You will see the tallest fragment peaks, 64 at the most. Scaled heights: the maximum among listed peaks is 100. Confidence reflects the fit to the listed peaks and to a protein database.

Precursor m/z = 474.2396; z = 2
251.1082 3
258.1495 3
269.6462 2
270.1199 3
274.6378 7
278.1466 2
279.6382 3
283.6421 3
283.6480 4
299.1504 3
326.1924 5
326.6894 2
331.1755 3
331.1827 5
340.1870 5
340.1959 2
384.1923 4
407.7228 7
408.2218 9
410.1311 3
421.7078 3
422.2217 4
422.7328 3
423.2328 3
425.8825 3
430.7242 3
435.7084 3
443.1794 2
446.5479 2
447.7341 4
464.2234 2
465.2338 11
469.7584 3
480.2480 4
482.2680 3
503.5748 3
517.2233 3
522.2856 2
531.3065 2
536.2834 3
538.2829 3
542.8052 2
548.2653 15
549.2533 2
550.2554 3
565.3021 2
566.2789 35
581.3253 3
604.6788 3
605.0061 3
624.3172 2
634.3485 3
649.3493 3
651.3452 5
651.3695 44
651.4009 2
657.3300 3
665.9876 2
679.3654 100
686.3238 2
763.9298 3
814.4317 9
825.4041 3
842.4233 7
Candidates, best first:
1. RHQGSLYS (prob. 75%)
Observed mass: 946.465 Da
Marked peaks:
251.1082 3 unknown
258.1495 3 unknown
269.6462 2 unknown
270.1199 3 unknown
274.6378 7 b5-18^2
278.1466 2 unknown
279.6382 3 unknown
283.6421 3 b5^2
283.6480 4 unknown
299.1504 3 unknown
326.1924 5 unknown
326.6894 2 unknown
331.1755 3 unknown
331.1827 5 b6-18^2
340.1870 5 b6^2
340.1959 2 unknown
384.1923 4 unknown
407.7228 7 unknown
408.2218 9 unknown
410.1311 3 unknown
421.7078 3 unknown
422.2217 4 b3
422.7328 3 unknown
423.2328 3 unknown
425.8825 3 unknown
430.7242 3 unknown
435.7084 3 unknown
443.1794 2 unknown
446.5479 2 unknown
447.7341 4 unknown
464.2234 2 unknown
465.2338 11 precursor-18^2
469.7584 3 unknown
480.2480 4 unknown
482.2680 3 unknown
503.5748 3 unknown
517.2233 3 unknown
522.2856 2 unknown
531.3065 2 unknown
536.2834 3 unknown
538.2829 3 a5
542.8052 2 unknown
548.2653 15 b5-18
549.2533 2 b5-17
550.2554 3 unknown
565.3021 2 unknown
566.2789 35 b5
581.3253 3 unknown
604.6788 3 unknown
605.0061 3 unknown
624.3172 2 unknown
634.3485 3 unknown
649.3493 3 unknown
651.3452 5 unknown
651.3695 44 a6
651.4009 2 unknown
657.3300 3 unknown
665.9876 2 unknown
679.3654 100 b6
686.3238 2 unknown
763.9298 3 unknown
814.4317 9 a7
825.4041 3 b7-17
842.4233 7 b7

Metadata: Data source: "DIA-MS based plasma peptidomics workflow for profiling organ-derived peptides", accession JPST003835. The sample is from Mus musculus. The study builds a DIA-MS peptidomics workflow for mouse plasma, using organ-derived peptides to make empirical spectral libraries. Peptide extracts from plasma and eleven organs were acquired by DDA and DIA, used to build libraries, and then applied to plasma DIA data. Sample details: material: liver; extract: endogenous peptide extract. No enzymatic digestion preceded the measurement of these peptides. The spectra were recorded on timsTOF HT.